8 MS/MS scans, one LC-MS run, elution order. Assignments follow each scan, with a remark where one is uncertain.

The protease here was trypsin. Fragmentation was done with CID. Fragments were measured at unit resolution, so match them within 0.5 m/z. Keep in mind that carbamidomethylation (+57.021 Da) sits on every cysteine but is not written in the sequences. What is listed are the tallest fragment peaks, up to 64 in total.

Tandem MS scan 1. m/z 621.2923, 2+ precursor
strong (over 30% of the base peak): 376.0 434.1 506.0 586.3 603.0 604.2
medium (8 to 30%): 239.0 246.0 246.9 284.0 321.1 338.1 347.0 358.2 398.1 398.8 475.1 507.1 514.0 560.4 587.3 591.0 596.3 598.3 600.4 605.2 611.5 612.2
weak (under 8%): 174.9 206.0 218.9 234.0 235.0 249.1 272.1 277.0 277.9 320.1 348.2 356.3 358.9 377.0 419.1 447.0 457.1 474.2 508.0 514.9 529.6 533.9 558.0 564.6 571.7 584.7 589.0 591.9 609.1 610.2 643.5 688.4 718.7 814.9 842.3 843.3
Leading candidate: unassigned
Observed mass: 1240.570 Da

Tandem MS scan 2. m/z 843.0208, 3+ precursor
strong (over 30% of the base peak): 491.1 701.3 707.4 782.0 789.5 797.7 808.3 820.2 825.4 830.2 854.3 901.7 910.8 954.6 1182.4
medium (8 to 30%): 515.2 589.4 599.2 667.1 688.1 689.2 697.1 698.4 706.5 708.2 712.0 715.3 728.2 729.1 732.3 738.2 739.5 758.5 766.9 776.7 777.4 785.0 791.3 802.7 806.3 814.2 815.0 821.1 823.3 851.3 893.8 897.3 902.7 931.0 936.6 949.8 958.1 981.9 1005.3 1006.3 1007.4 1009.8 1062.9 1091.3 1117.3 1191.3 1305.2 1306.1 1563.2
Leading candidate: SGEN[+0.9840]EAQKEDSEDTGELSESQEK (0.80); another sequence or form (0.20)
Observed mass: 2526.041 Da
Peak assignments: y4 491.1, y6-H2O or a7 689.2, y6 707.4, y6 iso1 708.2, y14^2 777.4, b15^2 789.5, y22^3 814.2, y7 820.2, y7 iso1 821.1, b16^2 854.3, b17^2 910.8, b18^2 954.6, y18^2 1005.3, b20^2 1062.9, b12 1305.2, b12 iso1 1306.1

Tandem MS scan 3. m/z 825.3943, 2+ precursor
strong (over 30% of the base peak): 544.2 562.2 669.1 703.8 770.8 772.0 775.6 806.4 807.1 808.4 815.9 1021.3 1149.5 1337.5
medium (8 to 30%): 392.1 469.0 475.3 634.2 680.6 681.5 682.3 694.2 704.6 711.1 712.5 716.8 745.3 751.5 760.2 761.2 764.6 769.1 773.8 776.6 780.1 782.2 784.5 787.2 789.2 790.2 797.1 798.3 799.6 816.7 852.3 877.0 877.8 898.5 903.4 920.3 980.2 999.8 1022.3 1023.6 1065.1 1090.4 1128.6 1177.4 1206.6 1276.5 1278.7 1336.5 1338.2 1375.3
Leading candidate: LEEAGGATSAQIEMNK with an M+1 precursor (0.35); another sequence or form (0.65)
Observed mass: 1648.774 Da (M+1 peak)
Peak assignments: y3 392.1, y5 634.2, y14^2 703.8, y6-NH3 745.3, parent-H2O^2 815.9, y8-NH3 903.4, y8 920.3, y9 1021.3, y9 iso1 1022.3, b12 1128.6, y11 1149.5, y12 1206.6

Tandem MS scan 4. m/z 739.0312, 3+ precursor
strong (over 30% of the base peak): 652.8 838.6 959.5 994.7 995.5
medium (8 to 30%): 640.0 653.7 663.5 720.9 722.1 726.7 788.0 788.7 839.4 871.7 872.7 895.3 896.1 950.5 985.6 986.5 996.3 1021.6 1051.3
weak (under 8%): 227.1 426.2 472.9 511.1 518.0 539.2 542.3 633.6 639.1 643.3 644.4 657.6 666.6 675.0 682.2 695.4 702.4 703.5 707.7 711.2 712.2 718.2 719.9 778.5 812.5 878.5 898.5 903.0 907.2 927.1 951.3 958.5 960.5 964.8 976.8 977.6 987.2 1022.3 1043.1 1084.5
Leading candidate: ILAQITGTEHLTESEN[+0.9840]DNTK (0.30); ILAQITGTEHLTESENDNTK with an M+1 precursor (0.25); ILAQITGTEHLTESENDN[+0.9840]TK (0.25); another sequence or form (0.20)
Observed mass: 2214.072 Da
Peak assignments for the leading candidate: b2 227.1, b4 426.2, b5 539.2, b12^2 640.0, y14^2 788.7, b15^2 812.5, y15^2 838.6, y16^2 895.3, y17-H2O^2 950.5, y17^2 959.5, y18^2 994.7, y19^2 1051.3

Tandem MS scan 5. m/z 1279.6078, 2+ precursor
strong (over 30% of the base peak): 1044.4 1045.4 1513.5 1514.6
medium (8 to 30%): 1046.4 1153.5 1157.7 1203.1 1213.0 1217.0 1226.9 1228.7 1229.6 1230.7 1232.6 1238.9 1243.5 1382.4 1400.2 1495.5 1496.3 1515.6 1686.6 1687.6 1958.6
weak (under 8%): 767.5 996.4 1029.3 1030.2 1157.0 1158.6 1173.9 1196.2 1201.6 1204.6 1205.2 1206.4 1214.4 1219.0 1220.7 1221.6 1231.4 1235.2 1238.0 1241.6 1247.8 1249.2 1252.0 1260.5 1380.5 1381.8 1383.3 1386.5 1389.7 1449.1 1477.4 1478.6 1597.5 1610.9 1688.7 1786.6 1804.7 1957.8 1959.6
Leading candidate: AGAGEVN[+0.9840]GDVGDEDLLPGYLNDIPR with an M+1 precursor (0.55); AGAGEVN[+0.9840]GDVGDEDLLPGYLN[+0.9840]DIPR (0.10); another sequence or form (0.35)
The 1 Da shift has two readings: isotope or deamidation.
Observed mass: 2557.201 Da (M+1 peak)
Peak assignments for the leading candidate: y9 1044.4, y9 iso1 1045.4, y10 1157.7, y10 iso1 1158.6, y24^2 1243.5, b15-H2O 1382.4, b15-H2O iso1 1383.3, b16-H2O 1495.5, b16-H2O iso1 1496.3, b16 1513.5, y13 1514.6, y13 iso1 1515.6, y15 1686.6, y15 iso1 1687.6, y18 1957.8

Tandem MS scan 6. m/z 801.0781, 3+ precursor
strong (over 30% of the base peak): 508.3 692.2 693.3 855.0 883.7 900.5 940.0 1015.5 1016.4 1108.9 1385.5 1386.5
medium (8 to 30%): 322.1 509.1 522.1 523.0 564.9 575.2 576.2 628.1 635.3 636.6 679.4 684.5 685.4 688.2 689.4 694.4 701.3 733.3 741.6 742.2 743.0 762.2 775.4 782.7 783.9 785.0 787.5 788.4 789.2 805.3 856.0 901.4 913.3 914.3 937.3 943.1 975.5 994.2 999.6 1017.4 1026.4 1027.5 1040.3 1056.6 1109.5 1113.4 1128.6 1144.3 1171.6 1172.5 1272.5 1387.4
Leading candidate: IANDNSLN[+0.9840]HEYLPILGLAEFR with an M+1 precursor (0.65); IANDN[+0.9840]SLNHEYLPILGLAEFR with an M+1 precursor (0.20)
Observed mass: 2400.212 Da (M+1 peak)
Peak assignments for the leading candidate: y2 322.1, y9^2 508.3, y4 522.1, y10^2 564.9, y5 635.3, b11^2 636.6, y6 692.2, b13^2 741.6, y7 805.3, b15^2 855.0, b16^2 883.7, b17^2 940.0, b18^2 975.5, y17^2 994.2, y9 1015.5, y9 iso1 1016.4, y19^2 1108.9, b10 1109.5, b20^2 1113.4, y10 1128.6, y20^2 1144.3, b11 1272.5, b12 1385.5, b12 iso1 1386.5

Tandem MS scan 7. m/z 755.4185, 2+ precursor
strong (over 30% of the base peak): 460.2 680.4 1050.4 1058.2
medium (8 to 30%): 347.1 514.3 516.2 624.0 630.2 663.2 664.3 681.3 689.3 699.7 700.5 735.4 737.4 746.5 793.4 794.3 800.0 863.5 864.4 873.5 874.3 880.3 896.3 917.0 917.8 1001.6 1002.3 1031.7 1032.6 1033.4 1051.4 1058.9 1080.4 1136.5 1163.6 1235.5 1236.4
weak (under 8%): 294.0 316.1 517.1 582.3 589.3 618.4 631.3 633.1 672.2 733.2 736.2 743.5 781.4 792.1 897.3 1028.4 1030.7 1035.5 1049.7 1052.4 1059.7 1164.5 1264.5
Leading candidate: FLITNYQGILTLN (0.98)
Observed mass: 1508.822 Da
Peptide ends: one end was not made by the enzyme
Peak assignments: y3 347.1, y4 460.2, b5 589.3, y6 630.2, y6 iso1 631.3, parent-H2O^2 746.5, b7 880.3, b9-NH3 1033.4, y9 1035.5, b9 1050.4, b9 iso1 1051.4, y10 1136.5, b10 1163.6, b10 iso1 1164.5, b11 1264.5

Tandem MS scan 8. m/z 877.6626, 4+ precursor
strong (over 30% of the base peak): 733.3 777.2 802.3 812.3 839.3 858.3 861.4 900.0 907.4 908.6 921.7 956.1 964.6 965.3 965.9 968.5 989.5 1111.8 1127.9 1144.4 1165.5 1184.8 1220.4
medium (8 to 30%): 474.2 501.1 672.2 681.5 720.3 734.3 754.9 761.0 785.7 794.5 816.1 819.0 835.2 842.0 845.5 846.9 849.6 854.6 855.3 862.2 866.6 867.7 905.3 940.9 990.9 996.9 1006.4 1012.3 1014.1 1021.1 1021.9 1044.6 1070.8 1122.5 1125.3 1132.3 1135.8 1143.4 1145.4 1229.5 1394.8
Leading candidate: IEFEQFLPMMQAISN[+0.9840]NKDQGGYEDFVEGLR with an M+1 precursor (0.80); another sequence or form (0.20)
Observed mass: 3506.621 Da (M+1 peak)
Peak assignments: y4 474.2, y18^3 681.5, y6 720.3, b6 794.5, y24^3 905.3, b7 907.4, y16^2 921.7, y8 964.6, y17^2 965.3, b17^2 1012.3, y29^3 1132.3, b9 1135.8, y10 1184.8, b11 1394.8